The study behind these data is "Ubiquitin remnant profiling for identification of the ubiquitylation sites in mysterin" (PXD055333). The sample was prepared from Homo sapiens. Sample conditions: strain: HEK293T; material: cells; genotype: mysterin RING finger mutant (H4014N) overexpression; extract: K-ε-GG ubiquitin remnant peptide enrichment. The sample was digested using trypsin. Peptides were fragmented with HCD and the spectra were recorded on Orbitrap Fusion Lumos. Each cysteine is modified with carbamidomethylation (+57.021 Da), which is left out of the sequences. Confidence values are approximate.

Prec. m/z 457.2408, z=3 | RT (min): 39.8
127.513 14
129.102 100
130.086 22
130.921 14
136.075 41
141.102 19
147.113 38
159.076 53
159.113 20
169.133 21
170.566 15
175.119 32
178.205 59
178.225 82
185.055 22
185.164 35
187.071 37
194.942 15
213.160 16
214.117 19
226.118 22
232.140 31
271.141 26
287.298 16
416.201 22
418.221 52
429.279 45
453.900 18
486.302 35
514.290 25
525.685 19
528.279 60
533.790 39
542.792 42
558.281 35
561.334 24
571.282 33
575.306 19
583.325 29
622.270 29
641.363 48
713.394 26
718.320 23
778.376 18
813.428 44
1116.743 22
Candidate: DAVGTLK[+114.0429]AHESK - secure, 99%
Modifications: a diglycine remnant of ubiquitin on K7
Formula: C57H96N18O21
Precursor mass error: +0.6 ppm
Backbone bonds with an ion: 5 of 11
From protein: Lysine-specific demethylase 3B (KDM3B, Q7LBC6)
Organism: Homo sapiens
Neutral mass: 1368.701 Da
Residues the ladder does not order: D1-A2, G4-L6, A8-S11
Marked peaks: 147.113 (y1+), 571.282 (y5+), 813.428 (y6+), 542.792 (y9++), 187.071 (b2+), 129.102 (y1-H2O+), 130.086 (y1-NH3+), 533.790 (y9-H2O++), 583.325 (y10-H2O++), 159.076 (a2+)